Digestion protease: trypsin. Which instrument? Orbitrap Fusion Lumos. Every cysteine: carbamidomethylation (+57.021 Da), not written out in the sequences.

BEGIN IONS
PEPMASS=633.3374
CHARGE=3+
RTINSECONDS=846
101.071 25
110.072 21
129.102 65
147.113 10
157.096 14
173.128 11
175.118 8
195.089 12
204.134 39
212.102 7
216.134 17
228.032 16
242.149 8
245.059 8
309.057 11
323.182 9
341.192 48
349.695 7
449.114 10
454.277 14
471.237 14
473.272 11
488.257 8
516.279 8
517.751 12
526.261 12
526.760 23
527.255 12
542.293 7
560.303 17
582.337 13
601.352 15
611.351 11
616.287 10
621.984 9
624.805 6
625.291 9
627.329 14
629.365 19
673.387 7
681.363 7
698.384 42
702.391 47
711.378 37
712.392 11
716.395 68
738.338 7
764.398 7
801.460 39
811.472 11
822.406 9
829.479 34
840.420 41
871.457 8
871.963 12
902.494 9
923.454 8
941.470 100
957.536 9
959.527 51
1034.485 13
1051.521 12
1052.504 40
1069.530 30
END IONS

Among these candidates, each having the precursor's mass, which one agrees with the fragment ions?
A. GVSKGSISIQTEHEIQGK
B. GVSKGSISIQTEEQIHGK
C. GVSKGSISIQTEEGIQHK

Option B: GVSKGSISIQTEEQIHGK. Counting the matched b and y ions gives 14 for A, 17 for B and 14 for C.

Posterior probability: 0.99
Ions assigned:
147.113,y1 +K
204.134,y2 +G
341.192,y3 +H
454.277,y4 +I
582.337,y5 +Q
711.378,y6 +E
840.420,y7 +E
941.470,y8 +T
471.237,y8^2
1069.530,y9 +Q
871.457,y16^2
157.096,b2 +GV
516.279,b6
629.365,b7 +I
716.395,b8 +S
829.479,b9 +I
957.536,b10 +Q
323.182,y3-H2O
822.406,y7-H2O
923.454,y8-H2O
1051.521,y9-H2O
1052.504,y9-NH3
526.261,y9-H2O^2
526.760,y9-NH3^2
611.351,b7-H2O
698.384,b8-H2O
349.695,b8-H2O^2
811.472,b9-H2O
129.102,a2
216.134,a3
627.329,precursor-H2O^3
195.089,internal-HG
242.149,internal-IQ
101.071,Imm-Q
110.072,Imm-H
871.963,y16^2 13C